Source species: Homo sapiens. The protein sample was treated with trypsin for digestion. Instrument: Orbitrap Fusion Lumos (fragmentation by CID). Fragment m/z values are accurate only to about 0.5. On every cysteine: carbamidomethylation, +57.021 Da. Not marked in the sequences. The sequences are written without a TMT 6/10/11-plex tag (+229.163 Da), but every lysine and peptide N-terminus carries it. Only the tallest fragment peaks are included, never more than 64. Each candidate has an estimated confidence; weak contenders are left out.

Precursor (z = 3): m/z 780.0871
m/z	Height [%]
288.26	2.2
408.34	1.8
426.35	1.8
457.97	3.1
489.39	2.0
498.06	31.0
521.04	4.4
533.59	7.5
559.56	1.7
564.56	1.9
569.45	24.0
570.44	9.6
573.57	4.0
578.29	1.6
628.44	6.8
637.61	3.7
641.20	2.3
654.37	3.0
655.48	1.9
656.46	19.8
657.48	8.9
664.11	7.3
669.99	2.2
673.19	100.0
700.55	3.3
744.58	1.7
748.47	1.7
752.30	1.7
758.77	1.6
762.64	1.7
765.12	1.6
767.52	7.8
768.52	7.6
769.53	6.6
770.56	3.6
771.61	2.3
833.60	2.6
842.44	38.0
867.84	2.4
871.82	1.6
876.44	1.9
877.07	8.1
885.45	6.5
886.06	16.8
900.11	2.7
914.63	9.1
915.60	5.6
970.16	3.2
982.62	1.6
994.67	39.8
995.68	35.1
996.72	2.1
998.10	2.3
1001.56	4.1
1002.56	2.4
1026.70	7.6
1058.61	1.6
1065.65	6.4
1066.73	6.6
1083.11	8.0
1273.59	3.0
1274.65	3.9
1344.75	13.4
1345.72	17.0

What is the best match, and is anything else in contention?
* M[Oxidation]GGYLFSGSQAPQLSPALLR (confidence 99%)

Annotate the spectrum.
| m/z | ion |
|---|---|
| 288.26 | y2+ |
| 569.45 | y5+ |
| 656.46 | y6+ |
| 994.67 | y9+ |
| 498.06 | y9++ |
| 1065.65 | y10+ |
| 533.59 | y10++ |
| 641.20 | y12++ |
| 654.37 | b4+ |
| 767.52 | b5+ |
| 914.63 | b6+ |
| 1001.56 | b7+ |
| 1058.61 | b8+ |
| 1273.59 | b10+ |
| 637.61 | b10++ |
| 1344.75 | b11+ |
| 673.19 | b11++ |
| 885.45 | b15++ |
| 628.44 | b10-H2O++ |
| 570.44 | y5+ isotope |
| 657.48 | y6+ isotope |
| 1002.56 | b7+ isotope |

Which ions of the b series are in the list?
b4, b5, b6, b7, b8, b10, b11 and b15.

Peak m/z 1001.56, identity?
mz=1001.56; ion=b7+; description=the first 7 residues (MGGYLFS), charge 1+